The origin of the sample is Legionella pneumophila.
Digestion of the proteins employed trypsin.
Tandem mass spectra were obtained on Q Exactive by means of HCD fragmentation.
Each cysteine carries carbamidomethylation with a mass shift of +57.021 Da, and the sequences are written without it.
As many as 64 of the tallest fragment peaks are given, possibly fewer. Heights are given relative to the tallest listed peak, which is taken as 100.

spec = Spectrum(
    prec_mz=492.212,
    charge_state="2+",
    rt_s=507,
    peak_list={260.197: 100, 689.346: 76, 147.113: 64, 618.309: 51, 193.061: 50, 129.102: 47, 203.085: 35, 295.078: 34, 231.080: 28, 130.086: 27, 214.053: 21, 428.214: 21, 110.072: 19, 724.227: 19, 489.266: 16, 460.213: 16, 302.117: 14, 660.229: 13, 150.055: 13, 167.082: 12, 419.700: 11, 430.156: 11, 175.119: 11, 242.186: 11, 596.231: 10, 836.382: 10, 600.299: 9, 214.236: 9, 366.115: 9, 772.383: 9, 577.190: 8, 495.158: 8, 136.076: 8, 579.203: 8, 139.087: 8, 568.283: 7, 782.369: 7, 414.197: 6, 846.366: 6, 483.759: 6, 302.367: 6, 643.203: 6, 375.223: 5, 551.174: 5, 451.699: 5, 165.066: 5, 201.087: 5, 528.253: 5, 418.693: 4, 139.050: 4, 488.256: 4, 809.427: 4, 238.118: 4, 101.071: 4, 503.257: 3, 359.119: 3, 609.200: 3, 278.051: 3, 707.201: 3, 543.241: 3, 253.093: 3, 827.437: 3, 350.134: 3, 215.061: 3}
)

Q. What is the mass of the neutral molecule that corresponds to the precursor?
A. M = (m/z − 1.00728) × 2 = 982.409 Da.

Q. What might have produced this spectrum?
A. M[Oxidation]M[Oxidation]AENDLK (prob. 0.99)

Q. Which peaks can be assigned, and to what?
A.
129.10,y1-H2O
130.09,y1-NH3
147.11,y1
201.09,int AE
231.08,b2-CH4SO
242.19,y2-H2O
260.20,y2
295.08,b2
302.12,b3-CH4SO
359.12,int END
366.12,b3
375.22,y3
418.69,y7²⁺
430.16,int AEND
460.21,precursor-CH4SO²⁺
489.27,y4
495.16,b4
600.30,y5-H2O
609.20,b5
618.31,y5
660.23,b6-CH4SO
689.35,y6
707.20,b6-NH3
724.23,b6
772.38,y7-CH4SO
836.38,y7

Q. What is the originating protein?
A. Dihydrolipoyllysine-residue succinyltransferase component of 2-oxoglutarate dehydrogenase complex (C3928_03330, A0A2S6F615), residues 122 to 129; it is shared, with other genes numbering 2.